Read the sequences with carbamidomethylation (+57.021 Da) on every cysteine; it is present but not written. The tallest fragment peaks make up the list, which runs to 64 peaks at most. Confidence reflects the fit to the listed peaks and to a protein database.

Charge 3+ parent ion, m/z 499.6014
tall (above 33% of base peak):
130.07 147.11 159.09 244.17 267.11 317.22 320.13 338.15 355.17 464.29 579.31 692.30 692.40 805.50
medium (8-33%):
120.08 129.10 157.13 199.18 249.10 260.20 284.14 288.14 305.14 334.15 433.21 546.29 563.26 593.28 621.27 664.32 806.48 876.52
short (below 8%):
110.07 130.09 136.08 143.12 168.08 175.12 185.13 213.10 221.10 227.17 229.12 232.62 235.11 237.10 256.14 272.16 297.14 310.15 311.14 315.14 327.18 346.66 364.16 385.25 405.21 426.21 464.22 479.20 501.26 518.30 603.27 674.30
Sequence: EHAPWALLDFGIK
Confidence: 99%
Modified residues: none
Calculated mass: 1495.7823 Da
Mass error: +0.0 ppm
Intensity explained: 64%
Backbone bonds with an ion: 10 of 12
Precursor neutral mass: 1495.782 Da
Assigned peaks:
- 110.07: imm(H)
- 120.08: imm(F)
- 129.10: y1-H2O
- 130.09: y1-NH3
- 147.11: y1
- 157.13: internal-AL-CO
- 159.09: imm(W)
- 185.13: internal-AL
- 199.18: internal-LL-CO
- 227.17: internal-LL
- 229.12: internal-LD
- 249.10: b2-H2O
- 256.14: internal-PW-CO
- 260.20: y2
- 267.11: b2
- 284.14: internal-PW
- 310.15: a3
- 311.14: b5++
- 317.22: y3
- 338.15: b3
- 346.66: b6++
- 355.17: internal-APW
- 426.21: internal-APWA
- 433.21: internal-LDFG
- 464.29: y4
- 579.31: y5
- 593.28: a5
- 603.27: b5-H2O
- 621.27: b5
- 674.30: b6-H2O
- 692.40: y6
- 876.52: y8

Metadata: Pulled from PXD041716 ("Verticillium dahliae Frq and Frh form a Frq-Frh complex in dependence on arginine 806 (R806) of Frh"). Species: Verticillium dahliae JR2. Sample conditions: strain: JR2; material: mycelium; medium: simulated xylem medium (liquid); time: 2 days. Digestion was done with trypsin. Note that the data were acquired on Q Exactive HF with HCD fragmentation.